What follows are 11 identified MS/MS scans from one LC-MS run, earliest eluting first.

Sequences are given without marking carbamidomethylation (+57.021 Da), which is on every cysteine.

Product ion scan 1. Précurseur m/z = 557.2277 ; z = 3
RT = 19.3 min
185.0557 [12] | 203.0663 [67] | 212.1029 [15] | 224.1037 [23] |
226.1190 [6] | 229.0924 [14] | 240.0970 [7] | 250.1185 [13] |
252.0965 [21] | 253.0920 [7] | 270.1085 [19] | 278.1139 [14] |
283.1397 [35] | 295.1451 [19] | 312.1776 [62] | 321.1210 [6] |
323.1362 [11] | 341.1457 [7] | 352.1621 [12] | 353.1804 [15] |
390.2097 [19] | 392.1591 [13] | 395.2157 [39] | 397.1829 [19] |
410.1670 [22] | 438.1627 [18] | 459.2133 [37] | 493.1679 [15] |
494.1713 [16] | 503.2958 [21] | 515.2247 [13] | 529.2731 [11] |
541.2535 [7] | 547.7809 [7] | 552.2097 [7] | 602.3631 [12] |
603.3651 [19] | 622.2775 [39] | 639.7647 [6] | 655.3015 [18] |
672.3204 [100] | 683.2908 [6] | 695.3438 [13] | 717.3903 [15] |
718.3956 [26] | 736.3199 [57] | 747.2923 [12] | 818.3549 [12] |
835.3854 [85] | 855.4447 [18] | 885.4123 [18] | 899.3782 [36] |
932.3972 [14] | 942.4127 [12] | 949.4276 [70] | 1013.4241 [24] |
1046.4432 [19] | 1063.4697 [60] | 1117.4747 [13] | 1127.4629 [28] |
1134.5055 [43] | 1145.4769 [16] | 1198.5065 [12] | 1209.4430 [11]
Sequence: SDN[Deamidated]GPANNYNYM[Oxidation]HR
Match confidence: probable, 90%
Molecular formula: C68H96N22O26S
Order taken from the database: S1-D2, N3-P5, H13-R14
Annotation: 185.0557 (b(2)-H2O) | 203.0663 (b(2)) | 226.1190 (int GPA) | 270.1085 (int N[Deamidated]GP) | 283.1397 (int PAN) | 312.1776 (y(2)) | 341.1457 (int N[Deamidated]GPA) | 392.1591 (int NNY) | 395.2157 (y(3)-CH4SO) | 397.1829 (int PANN) | 459.2133 (y(3)) | 622.2775 (y(4)) | 639.7647 (y(10)-NH3²⁺) | 672.3204 (y(5)-CH4SO) | 736.3199 (y(5)) | 835.3854 (y(6)-CH4SO) | 899.3782 (y(6)) | 949.4276 (y(7)-CH4SO) | 1013.4241 (y(7)) | 1063.4697 (y(8)-CH4SO) | 1127.4629 (y(8)) | 1134.5055 (y(9)-CH4SO) | 1198.5065 (y(9))

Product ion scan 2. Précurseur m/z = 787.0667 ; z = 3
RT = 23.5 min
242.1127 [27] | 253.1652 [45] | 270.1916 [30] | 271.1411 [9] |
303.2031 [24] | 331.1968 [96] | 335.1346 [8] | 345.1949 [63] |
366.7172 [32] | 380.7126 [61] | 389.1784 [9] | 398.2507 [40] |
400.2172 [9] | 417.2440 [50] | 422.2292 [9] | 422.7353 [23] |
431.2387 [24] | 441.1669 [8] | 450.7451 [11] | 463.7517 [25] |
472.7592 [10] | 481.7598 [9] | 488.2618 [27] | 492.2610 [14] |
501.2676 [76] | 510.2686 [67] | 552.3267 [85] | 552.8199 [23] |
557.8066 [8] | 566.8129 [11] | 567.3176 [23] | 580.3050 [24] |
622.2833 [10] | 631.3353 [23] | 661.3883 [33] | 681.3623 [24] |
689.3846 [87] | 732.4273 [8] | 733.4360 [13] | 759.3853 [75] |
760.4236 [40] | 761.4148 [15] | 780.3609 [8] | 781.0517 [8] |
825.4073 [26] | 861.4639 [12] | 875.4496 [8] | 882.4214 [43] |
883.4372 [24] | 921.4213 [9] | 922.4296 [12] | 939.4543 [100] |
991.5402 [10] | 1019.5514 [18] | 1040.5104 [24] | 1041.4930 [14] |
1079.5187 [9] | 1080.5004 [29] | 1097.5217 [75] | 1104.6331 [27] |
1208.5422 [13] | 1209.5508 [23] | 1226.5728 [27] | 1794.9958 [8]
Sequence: LRQPGHATTGLEGTGGGSTYNGVK with an M+1 precursor
Match confidence: confident, 99%
Molecular formula: C99H160N32O35
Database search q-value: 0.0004
Order taken from the database: L1-R2, P4-G5, G17-S18, G22-K24
Annotation: 253.1652 (b(2)-NH3) | 270.1916 (b(2)) | 271.1411 (int NGV) | 303.2031 (y(3)) | 335.1346 (int YNG) | 345.1949 (b(6)²⁺) | 380.7126 (b(7)²⁺) | 398.2507 (b(3)) | 400.2172 (y(4)-NH3) | 417.2440 (y(4)) | 422.2292 (b(8)-H2O²⁺) | 422.7353 (b(8)-H2O²⁺ iso1) | 431.2387 (b(8)²⁺) | 472.7592 (b(9)-H2O²⁺) | 481.7598 (b(9)²⁺) | 501.2676 (b(10)-H2O²⁺) | 510.2686 (b(10)²⁺) | 552.3267 (b(5)) | 557.8066 (b(11)-H2O²⁺) | 566.8129 (b(11)²⁺) | 567.3176 (b(11)²⁺ iso1) | 580.3050 (y(5)) | 631.3353 (b(12)²⁺) | 661.3883 (a(6)) | 681.3623 (y(6)) | 689.3846 (b(6)) | 732.4273 (a(7)) | 733.4360 (a(7) iso1) | 760.4236 (b(7)) | 781.0517 (precursor-NH3³⁺) | 825.4073 (y(8)) | 861.4639 (b(8)) | 882.4214 (y(9)) | 922.4296 (y(10)-NH3) | 939.4543 (y(10)) | 991.5402 (a(10)) | 1019.5514 (b(10)) | 1040.5104 (y(11)) | 1079.5187 (y(12)-H2O) | 1080.5004 (y(12)-NH3) | 1097.5217 (y(12)) | 1208.5422 (y(13)-H2O) | 1209.5508 (y(13)-NH3) | 1226.5728 (y(13))

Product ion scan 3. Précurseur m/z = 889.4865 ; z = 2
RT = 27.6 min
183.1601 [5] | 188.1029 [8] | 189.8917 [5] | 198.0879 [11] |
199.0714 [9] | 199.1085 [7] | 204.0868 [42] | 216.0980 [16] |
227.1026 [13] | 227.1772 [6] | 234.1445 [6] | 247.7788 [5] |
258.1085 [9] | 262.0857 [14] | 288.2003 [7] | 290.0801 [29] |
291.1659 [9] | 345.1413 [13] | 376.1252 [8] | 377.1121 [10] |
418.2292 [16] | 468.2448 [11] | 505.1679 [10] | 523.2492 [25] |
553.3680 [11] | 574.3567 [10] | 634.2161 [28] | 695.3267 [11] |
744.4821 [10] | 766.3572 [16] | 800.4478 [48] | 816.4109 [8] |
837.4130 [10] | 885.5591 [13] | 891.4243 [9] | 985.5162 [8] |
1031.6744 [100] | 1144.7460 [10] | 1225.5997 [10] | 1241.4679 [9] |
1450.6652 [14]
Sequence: CESQELPPRKPPVIK
Match confidence: probable, 85%
Not ruled out: none of these (unlikely, 15%)
Molecular formula: C78H132N22O23S
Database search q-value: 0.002
Order taken from the database: C1-E2, P7-K10, P11-K15
Annotation: 262.0857 (a(2)) | 290.0801 (b(2)) | 345.1413 (int ESQ) | 377.1121 (b(3)) | 468.2448 (int QELP) | 505.1679 (b(4)) | 553.3680 (y(5)) | 634.2161 (b(5)) | 1031.6744 (y(9)) | 1144.7460 (y(10)) | 1225.5997 (b(10))

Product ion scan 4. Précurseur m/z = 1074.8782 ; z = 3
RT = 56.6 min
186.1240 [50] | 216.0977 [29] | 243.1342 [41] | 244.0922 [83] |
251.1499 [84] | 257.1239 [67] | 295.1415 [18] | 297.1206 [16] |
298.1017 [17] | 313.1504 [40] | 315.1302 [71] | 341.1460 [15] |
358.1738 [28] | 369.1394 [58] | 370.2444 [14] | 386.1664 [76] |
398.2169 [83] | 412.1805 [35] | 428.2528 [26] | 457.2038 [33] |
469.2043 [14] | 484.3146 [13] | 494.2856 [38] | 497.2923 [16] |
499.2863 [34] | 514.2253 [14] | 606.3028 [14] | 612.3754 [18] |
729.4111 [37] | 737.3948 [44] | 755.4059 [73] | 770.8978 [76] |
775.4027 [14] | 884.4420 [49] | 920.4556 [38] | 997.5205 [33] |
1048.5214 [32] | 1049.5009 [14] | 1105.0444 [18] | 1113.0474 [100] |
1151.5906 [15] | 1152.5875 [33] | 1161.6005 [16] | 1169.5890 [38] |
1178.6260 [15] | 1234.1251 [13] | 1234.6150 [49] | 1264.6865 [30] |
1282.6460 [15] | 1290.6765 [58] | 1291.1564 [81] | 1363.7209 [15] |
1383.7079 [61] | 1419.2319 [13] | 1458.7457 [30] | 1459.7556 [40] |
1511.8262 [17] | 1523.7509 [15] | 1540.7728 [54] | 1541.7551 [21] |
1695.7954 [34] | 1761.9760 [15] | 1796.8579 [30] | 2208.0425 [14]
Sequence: AANEAGKLEIPTNVTGDFNTLQSVQEYRR with an M+1 precursor
Match confidence: probable, 85%
Not ruled out: AANEAGKLEIPTN[Deamidated]VTGDFNTLQSVQEYRR (unlikely, 5%)
Molecular formula: C138H221N41O48
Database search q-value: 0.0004
Order taken from the database: A1-N3, K7-L8, P11-D17, F18-T20, L21-E26, Y27-R29
Annotation (best match): 186.1240 (int GK) | 216.0977 (int TN) | 243.1342 (int LE) | 244.0922 (int NE) | 257.1239 (b(3)) | 297.1206 (int ANE-H2O) | 313.1504 (b(7)-NH3²⁺) | 315.1302 (int ANE) | 358.1738 (a(4)) | 369.1394 (b(4)-NH3) | 370.2444 (int AGKL) | 386.1664 (b(4)) | 428.2528 (int GKLE) | 457.2038 (b(5)) | 484.3146 (int KLEI) | 494.2856 (y(3)) | 514.2253 (b(6)) | 606.3028 (y(4)-NH3) | 737.3948 (b(8)-H2O) | 755.4059 (b(8)) | 770.8978 (y(12)²⁺) | 775.4027 (b(16)-NH3²⁺) | 884.4420 (b(9)) | 920.4556 (y(7)-NH3) | 997.5205 (b(10)) | 1048.5214 (y(8)-NH3) | 1113.0474 (y(19)²⁺) | 1161.6005 (y(9)-NH3) | 1169.5890 (y(20)²⁺) | 1178.6260 (y(9)) | 1234.1251 (y(21)²⁺) | 1291.1564 (b(25)-H2O²⁺) | 1523.7509 (y(12)-NH3) | 1540.7728 (y(12)) | 1695.7954 (y(14)-NH3) | 1796.8579 (y(15)-NH3) | 2208.0425 (y(19)-NH3)

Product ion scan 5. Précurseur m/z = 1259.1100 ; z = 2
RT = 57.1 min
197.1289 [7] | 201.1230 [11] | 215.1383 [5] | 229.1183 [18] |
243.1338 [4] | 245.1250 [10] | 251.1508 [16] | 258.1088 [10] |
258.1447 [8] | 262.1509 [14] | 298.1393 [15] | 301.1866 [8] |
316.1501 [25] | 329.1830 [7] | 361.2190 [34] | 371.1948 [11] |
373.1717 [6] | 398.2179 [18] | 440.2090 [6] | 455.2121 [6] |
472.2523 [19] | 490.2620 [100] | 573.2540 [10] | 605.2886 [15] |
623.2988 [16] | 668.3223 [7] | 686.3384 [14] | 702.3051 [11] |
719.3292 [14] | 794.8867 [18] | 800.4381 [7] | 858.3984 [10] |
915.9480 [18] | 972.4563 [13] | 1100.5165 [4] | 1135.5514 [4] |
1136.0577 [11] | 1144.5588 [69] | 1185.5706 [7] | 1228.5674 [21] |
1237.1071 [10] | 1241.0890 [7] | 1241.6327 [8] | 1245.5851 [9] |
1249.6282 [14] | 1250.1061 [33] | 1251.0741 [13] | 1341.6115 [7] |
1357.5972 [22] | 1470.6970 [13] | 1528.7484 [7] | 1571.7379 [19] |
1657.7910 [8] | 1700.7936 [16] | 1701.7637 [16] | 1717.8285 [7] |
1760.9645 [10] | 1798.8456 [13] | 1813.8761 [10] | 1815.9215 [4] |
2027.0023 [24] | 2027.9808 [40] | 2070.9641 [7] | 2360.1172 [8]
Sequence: LDSLGAELETIEQQNRNDEVSR with an M+1 precursor
Match confidence: probable, 90%
Molecular formula: C102H170N32O42
Order taken from the database: L1-D2, L4-E7, L8-E9, T10-E12, Q13-R16, S21-R22
Annotation: 197.1289 (int TI-H2O) | 201.1230 (a(2)) | 215.1383 (int TI) | 229.1183 (b(2)) | 243.1338 (int EL) | 245.1250 (y(2)-NH3) | 258.1088 (int EQ) | 258.1447 (int SLG) | 262.1509 (y(2)) | 298.1393 (b(3)-H2O) | 316.1501 (b(3)) | 329.1830 (int SLGA) | 361.2190 (y(3)) | 371.1948 (int IEQ) | 373.1717 (int DSLG) | 472.2523 (y(4)-H2O) | 490.2620 (y(4)) | 605.2886 (y(5)) | 668.3223 (b(7)-H2O) | 686.3384 (b(7)) | 702.3051 (y(6)-NH3) | 719.3292 (y(6)) | 794.8867 (y(13)²⁺) | 858.3984 (y(7)-NH3) | 915.9480 (y(15)²⁺) | 972.4563 (y(8)-NH3) | 1100.5165 (y(9)-NH3) | 1135.5514 (y(20)-H2O²⁺) | 1136.0577 (y(20)-H2O²⁺ iso1) | 1144.5588 (y(20)²⁺) | 1228.5674 (y(10)-NH3) | 1245.5851 (y(10)) | 1250.1061 (precursor-NH3²⁺) | 1357.5972 (y(11)-NH3) | 1470.6970 (y(12)-NH3) | 1571.7379 (y(13)-NH3) | 1700.7936 (y(14)-NH3) | 1813.8761 (y(15)-NH3) | 2070.9641 (y(18)-NH3)

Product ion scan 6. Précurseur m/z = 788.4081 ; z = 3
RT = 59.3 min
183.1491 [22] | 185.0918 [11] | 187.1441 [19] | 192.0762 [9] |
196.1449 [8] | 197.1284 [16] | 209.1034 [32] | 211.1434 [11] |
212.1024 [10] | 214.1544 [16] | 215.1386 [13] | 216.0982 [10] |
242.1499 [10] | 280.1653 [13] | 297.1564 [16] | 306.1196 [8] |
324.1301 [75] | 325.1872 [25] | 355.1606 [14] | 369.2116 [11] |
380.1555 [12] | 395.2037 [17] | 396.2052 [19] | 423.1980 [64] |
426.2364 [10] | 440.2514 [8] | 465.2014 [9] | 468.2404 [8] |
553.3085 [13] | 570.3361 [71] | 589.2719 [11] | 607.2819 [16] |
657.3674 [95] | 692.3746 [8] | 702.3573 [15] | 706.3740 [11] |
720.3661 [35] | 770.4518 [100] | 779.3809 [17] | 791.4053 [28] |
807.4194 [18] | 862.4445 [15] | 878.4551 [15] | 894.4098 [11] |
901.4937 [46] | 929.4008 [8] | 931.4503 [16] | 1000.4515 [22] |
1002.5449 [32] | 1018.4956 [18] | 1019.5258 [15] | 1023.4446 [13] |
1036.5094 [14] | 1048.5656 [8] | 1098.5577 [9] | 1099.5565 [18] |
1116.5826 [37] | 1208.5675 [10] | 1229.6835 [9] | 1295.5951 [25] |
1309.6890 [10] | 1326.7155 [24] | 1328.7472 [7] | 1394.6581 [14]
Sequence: AHDVPSIAASSPLNTMLSPAQVR with an M+1 precursor
Match confidence: confident, 99%
Molecular formula: C101H168N30O33S
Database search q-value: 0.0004
Order taken from the database: A1-H2, P5-S6, P12-L13, P19-R23
Annotation: 183.1491 (int PL-CO) | 185.0918 (int PS) | 197.1284 (int VP) | 209.1034 (b(2)) | 211.1434 (int PL) | 212.1024 (b(4)²⁺) | 216.0982 (int NT) | 297.1564 (int PAQ) | 306.1196 (b(3)-H2O) | 324.1301 (b(3)) | 325.1872 (int PLN) | 369.2116 (int PSIA) | 395.2037 (a(4)) | 396.2052 (b(8)²⁺) | 423.1980 (b(4)) | 426.2364 (int PLNT) | 440.2514 (int PSIAA) | 553.3085 (y(5)-NH3) | 570.3361 (y(5)) | 589.2719 (b(6)-H2O) | 607.2819 (b(6)) | 657.3674 (y(6)) | 692.3746 (a(7)) | 702.3573 (b(7)-H2O) | 720.3661 (b(7)) | 770.4518 (y(7)) | 791.4053 (b(8)) | 862.4445 (b(9)) | 901.4937 (y(8)) | 1002.5449 (y(9)) | 1018.4956 (b(11)-H2O) | 1036.5094 (b(11)) | 1099.5565 (y(10)-NH3) | 1116.5826 (y(10)) | 1309.6890 (y(12)-NH3) | 1326.7155 (y(12))

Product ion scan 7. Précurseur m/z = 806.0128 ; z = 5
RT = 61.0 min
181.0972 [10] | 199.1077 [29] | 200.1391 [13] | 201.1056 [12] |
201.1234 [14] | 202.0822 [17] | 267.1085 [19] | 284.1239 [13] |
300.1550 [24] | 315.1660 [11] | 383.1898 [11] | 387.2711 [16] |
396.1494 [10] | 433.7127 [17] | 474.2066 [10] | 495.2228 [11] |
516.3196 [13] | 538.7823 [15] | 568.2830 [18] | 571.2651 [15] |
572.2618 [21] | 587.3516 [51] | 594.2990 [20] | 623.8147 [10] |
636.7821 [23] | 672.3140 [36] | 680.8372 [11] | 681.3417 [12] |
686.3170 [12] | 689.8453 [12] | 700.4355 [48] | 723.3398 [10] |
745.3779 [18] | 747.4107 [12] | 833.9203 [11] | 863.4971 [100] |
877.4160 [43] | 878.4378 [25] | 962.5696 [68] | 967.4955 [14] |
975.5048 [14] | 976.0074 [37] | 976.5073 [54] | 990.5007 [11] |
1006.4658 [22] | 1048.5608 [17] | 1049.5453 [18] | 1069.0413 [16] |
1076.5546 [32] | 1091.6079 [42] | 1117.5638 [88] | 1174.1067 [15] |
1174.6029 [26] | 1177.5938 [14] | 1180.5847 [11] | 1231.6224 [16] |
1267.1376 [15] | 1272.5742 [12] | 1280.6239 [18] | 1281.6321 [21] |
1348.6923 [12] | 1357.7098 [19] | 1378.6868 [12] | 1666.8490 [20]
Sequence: TPMGERPPPLTSNLADLPADQRPPDEHEVYIAEVLR with an M+2 precursor
Match confidence: confident, 99%
Molecular formula: C176H279N49O57S
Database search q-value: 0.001
Order taken from the database: T1-P2, M3-R6, P9-L10, S12-N13, A19-D20, Q21-R22, P23-D25, E26-H27, V34-R36
Annotation: 181.0972 (b(2)-H2O) | 199.1077 (b(2)) | 202.0822 (int SN) | 267.1085 (int EH) | 284.1239 (int PAD) | 300.1550 (int LAD) | 315.1660 (int SNL) | 387.2711 (y(3)) | 396.1494 (int EHE) | 433.7127 (b(8)²⁺) | 495.2228 (int EHEV) | 516.3196 (y(4)) | 538.7823 (b(10)²⁺) | 568.2830 (int PADQR) | 571.2651 (int PMGER) | 587.3516 (y(5)) | 623.8147 (b(12)-H2O²⁺) | 672.3140 (b(6)) | 680.8372 (b(13)-H2O²⁺) | 681.3417 (b(13)-H2O²⁺ iso1) | 689.8453 (b(13)²⁺) | 700.4355 (y(6)) | 745.3779 (y(19)³⁺) | 833.9203 (y(14)²⁺) | 863.4971 (y(7)) | 962.5696 (y(8)) | 967.4955 (y(16)-NH3²⁺) | 976.0074 (y(16)²⁺) | 976.5073 (y(16)²⁺ iso1) | 1048.5608 (a(10)) | 1069.0413 (y(18)²⁺) | 1076.5546 (b(10)) | 1091.6079 (y(9)) | 1117.5638 (y(19)²⁺) | 1174.1067 (y(20)²⁺) | 1174.6029 (y(20)²⁺ iso1) | 1177.5938 (b(11)) | 1231.6224 (y(21)²⁺) | 1267.1376 (y(22)²⁺) | 1357.7098 (y(11)) | 1378.6868 (b(13)) | 1666.8490 (y(14))

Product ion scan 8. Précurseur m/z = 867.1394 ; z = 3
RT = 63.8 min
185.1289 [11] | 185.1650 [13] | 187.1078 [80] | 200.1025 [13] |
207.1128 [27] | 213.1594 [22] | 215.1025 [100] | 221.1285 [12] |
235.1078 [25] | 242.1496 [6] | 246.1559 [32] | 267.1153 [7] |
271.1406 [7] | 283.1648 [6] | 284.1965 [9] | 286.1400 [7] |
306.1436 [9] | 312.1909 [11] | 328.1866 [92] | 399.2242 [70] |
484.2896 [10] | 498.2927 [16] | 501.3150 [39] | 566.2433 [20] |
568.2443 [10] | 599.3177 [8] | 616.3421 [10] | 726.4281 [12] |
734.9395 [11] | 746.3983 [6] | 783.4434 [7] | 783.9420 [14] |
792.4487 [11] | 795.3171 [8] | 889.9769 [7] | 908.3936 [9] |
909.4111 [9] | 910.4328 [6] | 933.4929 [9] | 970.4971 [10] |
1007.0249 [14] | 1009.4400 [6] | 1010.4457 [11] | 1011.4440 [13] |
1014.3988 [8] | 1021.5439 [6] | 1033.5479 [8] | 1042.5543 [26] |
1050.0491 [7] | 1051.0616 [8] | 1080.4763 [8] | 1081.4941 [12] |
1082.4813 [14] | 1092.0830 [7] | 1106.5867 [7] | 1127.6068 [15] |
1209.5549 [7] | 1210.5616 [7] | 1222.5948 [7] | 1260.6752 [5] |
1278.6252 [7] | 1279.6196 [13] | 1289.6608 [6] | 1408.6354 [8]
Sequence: DVLAVAFSPDDRLIVSAGRDNVIR with an M+1 precursor
Match confidence: probable, 90%
Molecular formula: C113H188N34O36
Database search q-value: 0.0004
Order taken from the database: D1-V2, A6-D10, R12-R19, N21-R24
Annotation: 185.1289 (int LA) | 185.1650 (int VL-CO) | 187.1078 (a(2)) | 207.1128 (int FS-CO) | 213.1594 (int VL) | 215.1025 (b(2)) | 235.1078 (int FS) | 242.1496 (int AVA) | 284.1965 (int VLA) | 306.1436 (int AFS) | 328.1866 (b(3)) | 399.2242 (b(4)) | 484.2896 (y(4)-NH3) | 498.2927 (b(5)) | 501.3150 (y(4)) | 599.3177 (y(5)-NH3) | 616.3421 (y(5)) | 726.4281 (y(13)-NH3²⁺) | 734.9395 (y(13)²⁺) | 783.4434 (y(14)-H2O²⁺) | 783.9420 (y(14)-NH3²⁺) | 792.4487 (y(14)²⁺) | 889.9769 (y(16)-NH3²⁺) | 933.4929 (y(17)-NH3²⁺) | 1007.0249 (y(18)-NH3²⁺) | 1042.5543 (y(19)-NH3²⁺) | 1051.0616 (y(19)²⁺) | 1092.0830 (y(20)-NH3²⁺) | 1127.6068 (y(21)-NH3²⁺)

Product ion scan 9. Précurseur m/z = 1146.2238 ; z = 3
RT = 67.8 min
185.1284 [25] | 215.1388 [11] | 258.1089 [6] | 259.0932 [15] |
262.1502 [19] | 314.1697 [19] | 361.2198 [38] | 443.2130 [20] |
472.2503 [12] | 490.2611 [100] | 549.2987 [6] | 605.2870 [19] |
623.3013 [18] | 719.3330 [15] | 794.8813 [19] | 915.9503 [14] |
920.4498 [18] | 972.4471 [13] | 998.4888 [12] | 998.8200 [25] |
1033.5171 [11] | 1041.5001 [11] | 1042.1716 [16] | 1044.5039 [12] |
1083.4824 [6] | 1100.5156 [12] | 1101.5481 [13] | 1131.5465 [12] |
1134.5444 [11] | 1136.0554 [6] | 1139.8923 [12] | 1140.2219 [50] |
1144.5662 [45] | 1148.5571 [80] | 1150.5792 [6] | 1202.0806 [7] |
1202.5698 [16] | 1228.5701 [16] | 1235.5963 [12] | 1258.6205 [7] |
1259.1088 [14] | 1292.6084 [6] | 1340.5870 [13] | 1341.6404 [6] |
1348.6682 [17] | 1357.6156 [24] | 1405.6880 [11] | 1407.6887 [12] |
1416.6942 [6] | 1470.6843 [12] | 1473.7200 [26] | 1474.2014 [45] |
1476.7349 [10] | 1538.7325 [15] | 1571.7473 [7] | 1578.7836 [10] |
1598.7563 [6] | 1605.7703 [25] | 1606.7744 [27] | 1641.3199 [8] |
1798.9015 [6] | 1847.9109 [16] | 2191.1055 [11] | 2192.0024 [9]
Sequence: AIEEYASRLDSLGAELETIEQQNRNDEVSR with an M+1 precursor
Match confidence: confident, 99%
Molecular formula: C142H231N43O56
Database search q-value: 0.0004
Order taken from the database: A1-I2, Y5-R8, L16-E17, T18-E20, Q21-R24, S29-R30
Annotation: 185.1284 (b(2)) | 215.1388 (int TI) | 258.1089 (int EQ) | 259.0932 (int EE) | 262.1502 (y(2)) | 314.1697 (b(3)) | 361.2198 (y(3)) | 443.2130 (b(4)) | 472.2503 (y(4)-H2O) | 490.2611 (y(4)) | 605.2870 (y(5)) | 623.3013 (y(10)²⁺) | 719.3330 (y(6)) | 794.8813 (y(13)²⁺) | 915.9503 (y(15)²⁺) | 920.4498 (b(8)) | 972.4471 (y(8)-NH3) | 1033.5171 (b(9)) | 1041.5001 (y(27)³⁺) | 1044.5039 (y(18)²⁺) | 1100.5156 (y(9)-NH3) | 1131.5465 (b(10)-NH3) | 1136.0554 (y(20)-NH3²⁺) | 1139.8923 (precursor-H2O³⁺) | 1140.2219 (precursor-NH3³⁺) | 1144.5662 (y(20)²⁺) | 1148.5571 (b(10)) | 1202.0806 (y(21)²⁺) | 1228.5701 (y(10)-NH3) | 1235.5963 (b(11)) | 1258.6205 (y(22)²⁺) | 1348.6682 (b(12)) | 1357.6156 (y(11)-NH3) | 1405.6880 (b(13)) | 1407.6887 (b(25)-NH3²⁺) | 1470.6843 (y(12)-NH3) | 1473.7200 (b(26)²⁺) | 1476.7349 (b(14)) | 1571.7473 (y(13)-NH3) | 1578.7836 (b(28)-H2O²⁺) | 1605.7703 (b(15)) | 1606.7744 (b(15) iso1) | 1847.9109 (b(17)) | 2191.1055 (b(20))

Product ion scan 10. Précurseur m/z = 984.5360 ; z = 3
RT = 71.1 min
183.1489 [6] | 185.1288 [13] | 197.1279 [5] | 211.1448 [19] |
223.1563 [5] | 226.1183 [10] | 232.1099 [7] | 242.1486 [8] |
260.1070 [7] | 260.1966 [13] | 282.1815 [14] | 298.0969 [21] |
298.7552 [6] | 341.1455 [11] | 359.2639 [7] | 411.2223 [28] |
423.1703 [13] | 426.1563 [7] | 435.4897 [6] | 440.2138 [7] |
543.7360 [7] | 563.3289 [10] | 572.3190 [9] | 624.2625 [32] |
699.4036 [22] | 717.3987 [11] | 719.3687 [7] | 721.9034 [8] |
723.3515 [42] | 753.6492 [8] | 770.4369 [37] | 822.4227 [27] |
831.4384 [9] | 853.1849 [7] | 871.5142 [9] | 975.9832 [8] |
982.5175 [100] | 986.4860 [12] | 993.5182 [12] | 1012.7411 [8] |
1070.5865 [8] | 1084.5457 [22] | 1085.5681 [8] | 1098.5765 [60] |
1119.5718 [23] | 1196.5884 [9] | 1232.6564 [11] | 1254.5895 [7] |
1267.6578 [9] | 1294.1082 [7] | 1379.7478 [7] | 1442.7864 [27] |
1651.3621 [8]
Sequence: AIIQHCVYLPALEPLLHPDAPQDVLK with an M+1 precursor
Match confidence: confident, 99%
Molecular formula: C136H216N34O37S
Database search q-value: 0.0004
Order taken from the database: A1-I2, I3-H5, Y8-L9, P10-L12, P14-L15, P18-D19, P21-D23, L25-K26
Annotation: 183.1489 (int LP-CO) | 185.1288 (b(2)) | 211.1448 (int LP) | 226.1183 (int PQ) | 232.1099 (int CV-CO) | 242.1486 (int IQ) | 260.1070 (int CV) | 260.1966 (y(2)) | 282.1815 (int LPA) | 298.0969 (int HC) | 341.1455 (int PQD) | 359.2639 (y(3)) | 411.2223 (int PALE) | 423.1703 (int CVY) | 426.1563 (int QHC) | 440.2138 (int PQDV) | 563.3289 (b(5)) | 624.2625 (int PDAPQD) | 699.4036 (y(6)) | 721.9034 (y(13)²⁺) | 723.3515 (b(6)) | 770.4369 (y(7)) | 822.4227 (b(7)) | 982.5175 (y(9)) | 1098.5765 (b(9)) | 1119.5718 (y(10)) | 1232.6564 (y(11)) | 1379.7478 (b(12)) | 1442.7864 (y(13))

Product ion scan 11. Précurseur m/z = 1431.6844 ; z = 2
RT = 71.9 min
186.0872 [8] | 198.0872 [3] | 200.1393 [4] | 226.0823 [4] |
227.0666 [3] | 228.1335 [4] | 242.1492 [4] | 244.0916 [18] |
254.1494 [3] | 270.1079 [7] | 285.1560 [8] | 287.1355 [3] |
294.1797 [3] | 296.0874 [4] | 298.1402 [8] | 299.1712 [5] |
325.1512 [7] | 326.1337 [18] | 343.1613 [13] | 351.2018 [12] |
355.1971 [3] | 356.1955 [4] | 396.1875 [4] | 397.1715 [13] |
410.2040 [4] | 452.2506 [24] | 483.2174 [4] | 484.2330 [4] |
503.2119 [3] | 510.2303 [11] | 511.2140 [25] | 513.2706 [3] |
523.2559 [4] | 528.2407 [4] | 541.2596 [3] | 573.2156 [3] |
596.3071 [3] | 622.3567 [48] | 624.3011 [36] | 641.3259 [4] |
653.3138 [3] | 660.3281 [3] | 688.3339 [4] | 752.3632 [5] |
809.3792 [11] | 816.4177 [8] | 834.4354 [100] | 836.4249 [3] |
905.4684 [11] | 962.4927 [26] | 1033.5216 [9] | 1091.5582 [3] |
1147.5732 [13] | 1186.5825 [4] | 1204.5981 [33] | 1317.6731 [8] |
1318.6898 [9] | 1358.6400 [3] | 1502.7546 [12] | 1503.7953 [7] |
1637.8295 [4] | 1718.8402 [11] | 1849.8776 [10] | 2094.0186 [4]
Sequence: QDVANLQGWMSEANIGGGAGAPDGLTGFK with an M+1 precursor
Match confidence: confident, 98%
Molecular formula: C123H189N35O42S
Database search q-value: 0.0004
Order taken from the database: Q1-D2, A4-N5, Q7-W9, S11-E12, A13-N14, P22-D23, G24-L25, F28-K29
Annotation: 186.0872 (int AN) | 200.1393 (int NL-CO) | 226.0823 (b(2)-H2O) | 227.0666 (b(2)-NH3) | 228.1335 (int NL) | 242.1492 (int LQ) | 244.0916 (b(2)) | 270.1079 (int PDG) | 285.1560 (int VAN) | 294.1797 (y(2)) | 299.1712 (int ANL) | 325.1512 (b(3)-H2O) | 326.1337 (b(3)-NH3) | 343.1613 (b(3)) | 351.2018 (y(3)) | 356.1955 (int NLQ) | 396.1875 (b(4)-H2O) | 397.1715 (b(4)-NH3) | 452.2506 (y(4)) | 510.2303 (b(5)-H2O) | 511.2140 (b(5)-NH3) | 528.2407 (b(5)) | 541.2596 (int PDGLTG) | 622.3567 (y(6)) | 624.3011 (b(6)-NH3) | 641.3259 (b(6)) | 752.3632 (b(7)-NH3) | 809.3792 (b(8)-NH3) | 834.4354 (y(8)) | 905.4684 (y(9)) | 962.4927 (y(10)) | 1033.5216 (y(11)) | 1147.5732 (y(13)) | 1186.5825 (y(14)-H2O) | 1204.5981 (y(14)) | 1317.6731 (y(15)) | 1358.6400 (y(28)-NH3²⁺) | 1502.7546 (y(17)) | 1718.8402 (y(19)) | 1849.8776 (y(20))

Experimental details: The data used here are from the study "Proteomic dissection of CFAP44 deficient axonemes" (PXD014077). The sample was prepared from Leishmania mexicana MHOM/GT/2001/U1103. The sample: strain: MHOM/GT/2001/U1103 Cas9 T7; material: flagellar skeletons (axonemes) of promastigotes; genotype: parental (Cas9 T7); extract: detergent- and salt-insoluble flagellar skeleton fraction. Digested with trypsin. Tandem mass spectra were obtained on Q Exactive by means of HCD fragmentation.